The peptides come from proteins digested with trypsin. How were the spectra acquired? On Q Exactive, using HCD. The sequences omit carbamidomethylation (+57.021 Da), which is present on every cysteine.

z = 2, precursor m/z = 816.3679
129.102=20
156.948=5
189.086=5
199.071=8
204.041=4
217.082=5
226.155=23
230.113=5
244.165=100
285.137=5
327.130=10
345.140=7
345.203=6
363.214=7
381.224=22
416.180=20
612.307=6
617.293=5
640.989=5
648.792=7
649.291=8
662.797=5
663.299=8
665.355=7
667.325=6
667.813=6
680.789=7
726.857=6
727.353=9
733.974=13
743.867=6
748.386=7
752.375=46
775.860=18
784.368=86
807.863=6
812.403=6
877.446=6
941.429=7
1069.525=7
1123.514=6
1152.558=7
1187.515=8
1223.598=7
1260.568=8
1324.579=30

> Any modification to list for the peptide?
Yes, as follows: oxidation on M5 and oxidation on M8.

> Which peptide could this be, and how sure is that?
DTQAM[+15.9949]KEM[+15.9949]HFHPK
ID confidence: 0.99
Next best: none close

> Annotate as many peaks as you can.
244.165 -> y2, 381.224 -> y3, 665.355 -> y5, 941.429 -> y7, 1069.525 -> y8, 217.082 -> b2, 345.140 -> b3, 416.180 -> b4, 129.102 -> y1-18, 226.155 -> y2-18, 363.214 -> y3-18, 748.386 -> y6-64, 1152.558 -> y9-64, 1223.598 -> y10-64, 199.071 -> b2-18, 327.130 -> b3-18, 1187.515 -> b10-64, 1324.579 -> b11-64, 189.086 -> a2, 784.368 -> p-64^2, 807.863 -> p-17^2